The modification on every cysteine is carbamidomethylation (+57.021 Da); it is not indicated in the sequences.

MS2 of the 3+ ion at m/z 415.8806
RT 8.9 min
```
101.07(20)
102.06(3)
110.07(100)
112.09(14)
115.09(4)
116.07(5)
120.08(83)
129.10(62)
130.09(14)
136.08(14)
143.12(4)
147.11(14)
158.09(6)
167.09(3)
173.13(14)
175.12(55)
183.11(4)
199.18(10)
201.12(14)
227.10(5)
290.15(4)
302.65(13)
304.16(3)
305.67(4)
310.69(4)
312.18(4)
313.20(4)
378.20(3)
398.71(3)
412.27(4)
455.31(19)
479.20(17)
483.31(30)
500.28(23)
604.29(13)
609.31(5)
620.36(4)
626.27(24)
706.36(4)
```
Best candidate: RVGVAHFGSCR [almost certain]
Mods: only the fixed ones
Calculated mass: 1244.6197 Da
Error: +0.2 ppm
Intensity explained: 57%
From protein: LLGL scribble cell polarity complex component 2 (Llgl2, Q3TJ91)
Protein positions: 847-857
Species: Mus musculus
Precursor neutral mass: 1244.620 Da
Assignments: imm H = 110.07, imm R-NH3 = 112.09, imm F = 120.08, y1-NH3 = 158.09, y1 = 175.12, b6++ = 310.69, b3 = 313.20, b4 = 412.27, a5 = 455.31, y4 = 479.20, b5 = 483.31, b6 = 620.36, y5 = 626.27

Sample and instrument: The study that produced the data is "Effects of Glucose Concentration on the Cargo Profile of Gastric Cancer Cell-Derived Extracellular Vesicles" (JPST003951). Biological source: Mus musculus. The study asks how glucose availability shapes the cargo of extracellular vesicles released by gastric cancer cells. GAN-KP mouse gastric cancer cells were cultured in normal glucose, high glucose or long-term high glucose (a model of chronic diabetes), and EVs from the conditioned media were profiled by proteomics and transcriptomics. Sample conditions: strain: GAN-KP gastric cancer cells; material: extracellular vesicles from conditioned medium. Enzyme: trypsin. The spectra were recorded on Q Exactive.